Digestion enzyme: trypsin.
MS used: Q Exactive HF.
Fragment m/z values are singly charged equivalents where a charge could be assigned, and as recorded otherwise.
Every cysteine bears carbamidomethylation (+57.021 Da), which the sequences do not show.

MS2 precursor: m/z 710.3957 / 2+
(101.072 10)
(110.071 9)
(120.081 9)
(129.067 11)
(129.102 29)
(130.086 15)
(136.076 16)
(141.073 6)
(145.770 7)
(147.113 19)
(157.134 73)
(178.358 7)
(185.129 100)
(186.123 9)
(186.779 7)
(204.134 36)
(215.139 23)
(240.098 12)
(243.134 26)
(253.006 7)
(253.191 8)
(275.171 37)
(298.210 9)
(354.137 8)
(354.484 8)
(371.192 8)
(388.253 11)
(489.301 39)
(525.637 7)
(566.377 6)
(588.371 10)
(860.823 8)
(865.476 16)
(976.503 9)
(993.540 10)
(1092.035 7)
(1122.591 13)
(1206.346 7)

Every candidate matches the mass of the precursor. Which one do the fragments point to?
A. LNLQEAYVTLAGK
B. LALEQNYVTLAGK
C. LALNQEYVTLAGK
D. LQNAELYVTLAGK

It's B: LALEQNYVTLAGK.

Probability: 99%
Explained peaks:
ion	m/z
immonium Q	101.072
internal AG	129.067
y1-H2O	129.102
y1-NH3	130.086
immonium Y	136.076
y1	147.113
a2	157.134
b2	185.129
y2-H2O	186.123
y2	204.134
internal TL	215.139
internal LE	243.134
y3	275.171
b3	298.210
internal LEQ	371.192
y4	388.253
y5	489.301
y6	588.371
y8	865.476
y9-NH3	976.503
y9	993.540
y10	1122.591